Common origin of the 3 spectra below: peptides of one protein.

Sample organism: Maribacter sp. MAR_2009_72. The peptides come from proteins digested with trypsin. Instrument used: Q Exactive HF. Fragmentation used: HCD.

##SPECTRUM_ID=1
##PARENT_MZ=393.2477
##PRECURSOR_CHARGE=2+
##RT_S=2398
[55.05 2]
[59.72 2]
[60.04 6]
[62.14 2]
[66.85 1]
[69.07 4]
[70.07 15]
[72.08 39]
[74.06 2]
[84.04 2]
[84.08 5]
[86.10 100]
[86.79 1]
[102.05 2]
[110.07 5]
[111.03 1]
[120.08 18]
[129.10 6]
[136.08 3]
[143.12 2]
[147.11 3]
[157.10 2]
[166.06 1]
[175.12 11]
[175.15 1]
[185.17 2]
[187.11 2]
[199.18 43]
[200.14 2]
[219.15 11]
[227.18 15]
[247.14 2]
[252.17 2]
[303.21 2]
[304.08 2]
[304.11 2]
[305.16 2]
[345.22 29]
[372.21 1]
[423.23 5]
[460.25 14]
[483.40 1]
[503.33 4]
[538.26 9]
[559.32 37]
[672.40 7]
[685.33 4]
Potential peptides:
1. ILVDGIR, probability 0.98
Peak identities: 86.10 [L/I immonium]; 199.18 [a2]; 72.08 [V immonium]; 559.32 [y5]; 345.22 [y3]; 227.18 [b2]; 460.25 [y4]; 175.12 [y1]; 672.40 [y6]

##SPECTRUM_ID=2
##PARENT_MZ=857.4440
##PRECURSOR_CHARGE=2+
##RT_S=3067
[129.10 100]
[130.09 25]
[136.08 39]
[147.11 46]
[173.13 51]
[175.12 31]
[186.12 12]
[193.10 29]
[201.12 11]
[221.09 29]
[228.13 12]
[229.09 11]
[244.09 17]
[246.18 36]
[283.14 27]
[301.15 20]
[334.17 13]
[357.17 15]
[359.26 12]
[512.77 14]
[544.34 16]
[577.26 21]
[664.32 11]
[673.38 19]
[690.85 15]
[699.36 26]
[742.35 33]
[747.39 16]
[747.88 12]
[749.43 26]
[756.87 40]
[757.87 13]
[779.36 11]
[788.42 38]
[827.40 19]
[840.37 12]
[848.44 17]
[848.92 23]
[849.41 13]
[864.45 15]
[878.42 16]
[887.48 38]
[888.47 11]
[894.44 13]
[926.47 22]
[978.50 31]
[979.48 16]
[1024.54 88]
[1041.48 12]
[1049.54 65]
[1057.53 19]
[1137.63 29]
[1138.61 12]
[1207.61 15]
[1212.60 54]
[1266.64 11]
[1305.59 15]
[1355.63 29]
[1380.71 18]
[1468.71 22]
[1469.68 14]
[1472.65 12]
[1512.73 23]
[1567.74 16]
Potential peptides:
1. GYLNEIHVDEGQIVK, probability 0.99
Peak identities: 129.10 [y1-H2O]; 1024.54 [y9]; 147.11 [y1]; 136.08 [Y immonium]; 887.48 [y8]; 788.42 [y7]; 246.18 [y2]; 221.09 [b2]; 1355.63 [b12]; 193.10 [a2]; 1137.63 [y10]; 130.09 [y1-NH3]; 848.92 [precursor-NH3(2+)]; 926.47 [b8]; 1468.71 [b13]; 577.26 [b5]; 673.38 [y6]; 827.40 [b7]; 1380.71 [y12]; 244.09 [int(NE)]; 848.44 [precursor-H2O(2+)]; 747.39 [y13(2+)]; 544.34 [y5]; 690.85 [y12(2+)]; 512.77 [y9(2+)]; 334.17 [b3]; 1041.48 [b9]; 228.13 [int(LN)]; 359.26 [y3]

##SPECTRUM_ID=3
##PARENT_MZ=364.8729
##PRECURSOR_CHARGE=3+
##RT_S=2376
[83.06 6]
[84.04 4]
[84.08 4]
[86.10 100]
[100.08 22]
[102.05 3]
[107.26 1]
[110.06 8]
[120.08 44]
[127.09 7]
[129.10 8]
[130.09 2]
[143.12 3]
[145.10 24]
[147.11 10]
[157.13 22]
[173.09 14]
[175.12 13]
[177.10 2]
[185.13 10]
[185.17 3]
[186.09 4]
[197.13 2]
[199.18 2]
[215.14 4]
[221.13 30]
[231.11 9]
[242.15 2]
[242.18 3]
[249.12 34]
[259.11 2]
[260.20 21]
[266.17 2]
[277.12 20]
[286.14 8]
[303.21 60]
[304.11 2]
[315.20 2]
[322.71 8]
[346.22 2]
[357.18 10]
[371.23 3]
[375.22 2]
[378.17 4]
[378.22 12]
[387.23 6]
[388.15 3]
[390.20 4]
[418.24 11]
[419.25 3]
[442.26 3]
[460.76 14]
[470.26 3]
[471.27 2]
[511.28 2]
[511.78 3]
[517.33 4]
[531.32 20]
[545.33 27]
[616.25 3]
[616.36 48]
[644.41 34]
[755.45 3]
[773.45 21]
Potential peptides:
1. ATFEILDKR, probability 0.99
Peak identities: 86.10 [L/I immonium]; 303.21 [y2]; 120.08 [F immonium]; 249.12 [int(TF)]; 644.41 [y5]; 221.13 [int(TF-CO)]; 145.10 [a2]; 773.45 [y6]; 531.32 [y4]; 277.12 [int(FE)]; 173.09 [b2]; 460.76 [y7(2+)]; 175.12 [y1]; 378.22 [y6-H2O(2+)]; 418.24 [y3]; 231.11 [int(TF-H2O)]; 322.71 [y5(2+)]; 387.23 [y6(2+)]; 84.04 [E-H2O immonium]; 378.17 [int(TFE)]; 84.08 [K-NH3 immonium]; 390.20 [int(FEI)]; 102.05 [E immonium]; 755.45 [y6-H2O]; 511.28 [y8(2+)]; 266.17 [y4(2+)]; 259.11 [int(FE-H2O)]
Looks chimeric with: IAGLDIK/2 at m/z 365.23, with 147.11 [y1]; 185.13 [b2]; 242.15 [b3]; 260.20 [y2]; 375.22 [y3]; 470.26 [b5]; 545.33 [y5]; 616.36 [y6]

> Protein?
Membrane fusion protein, multidrug efflux system (SAMN05192540_0977, A0A1H4KM39, Maribacter dokdonensis).

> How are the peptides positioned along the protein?
GYLNEIHVDEGQIVK (67-81), ATFEILDKR (282-290), ILVDGIR (328-334).

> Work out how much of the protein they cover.
Residue count: 31 covered of 361 total (9%).